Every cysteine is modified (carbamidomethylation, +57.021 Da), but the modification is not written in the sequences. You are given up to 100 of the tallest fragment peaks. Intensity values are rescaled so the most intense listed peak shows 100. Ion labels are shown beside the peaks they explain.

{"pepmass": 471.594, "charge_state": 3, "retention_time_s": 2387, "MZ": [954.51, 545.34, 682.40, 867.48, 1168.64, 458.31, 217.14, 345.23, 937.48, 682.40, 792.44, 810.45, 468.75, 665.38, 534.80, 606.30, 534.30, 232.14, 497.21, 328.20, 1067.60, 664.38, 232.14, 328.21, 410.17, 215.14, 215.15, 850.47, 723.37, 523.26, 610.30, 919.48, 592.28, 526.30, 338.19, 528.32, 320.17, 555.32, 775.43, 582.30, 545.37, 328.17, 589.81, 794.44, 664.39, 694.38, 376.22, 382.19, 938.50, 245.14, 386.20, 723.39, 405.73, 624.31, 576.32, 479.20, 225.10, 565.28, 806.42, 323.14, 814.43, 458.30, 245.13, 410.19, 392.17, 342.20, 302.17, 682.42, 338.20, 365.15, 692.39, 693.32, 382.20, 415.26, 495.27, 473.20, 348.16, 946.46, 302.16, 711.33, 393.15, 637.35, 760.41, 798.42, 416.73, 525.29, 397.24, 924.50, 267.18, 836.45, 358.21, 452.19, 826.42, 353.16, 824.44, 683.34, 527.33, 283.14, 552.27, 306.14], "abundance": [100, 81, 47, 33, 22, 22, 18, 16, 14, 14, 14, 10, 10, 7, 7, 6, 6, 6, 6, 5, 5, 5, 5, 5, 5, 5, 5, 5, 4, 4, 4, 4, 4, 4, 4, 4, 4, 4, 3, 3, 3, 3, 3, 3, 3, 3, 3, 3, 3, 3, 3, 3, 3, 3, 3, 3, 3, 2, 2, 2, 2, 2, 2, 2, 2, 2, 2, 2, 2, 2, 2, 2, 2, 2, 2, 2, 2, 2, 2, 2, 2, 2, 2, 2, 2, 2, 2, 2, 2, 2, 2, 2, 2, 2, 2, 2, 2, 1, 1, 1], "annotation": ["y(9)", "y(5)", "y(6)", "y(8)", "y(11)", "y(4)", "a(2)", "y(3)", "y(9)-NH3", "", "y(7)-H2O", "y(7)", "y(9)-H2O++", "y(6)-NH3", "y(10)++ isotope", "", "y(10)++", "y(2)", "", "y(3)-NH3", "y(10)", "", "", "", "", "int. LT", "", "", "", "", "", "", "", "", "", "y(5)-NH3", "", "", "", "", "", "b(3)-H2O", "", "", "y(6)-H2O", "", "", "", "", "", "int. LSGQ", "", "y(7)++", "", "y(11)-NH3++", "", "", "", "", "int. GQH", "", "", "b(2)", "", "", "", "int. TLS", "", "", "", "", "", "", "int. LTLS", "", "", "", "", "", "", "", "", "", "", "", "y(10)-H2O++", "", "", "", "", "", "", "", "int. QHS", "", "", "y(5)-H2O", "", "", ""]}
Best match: MLTLSGQHSIIGR
Confidence: confident
Chemical formula: C60H105N19O18S
Theoretical neutral mass: 1411.7606 Da
Intensity explained: 70%
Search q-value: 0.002
Precursor neutral mass: 1411.760 Da
Cleavage: one end was not made by the enzyme
Residues whose order the peaks leave open: M1-L2, G12-R13

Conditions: Recorded for this sample: extract: PBS wash with protease inhibitors. For digestion, trypsin was used. Recorded on timsTOF Pro.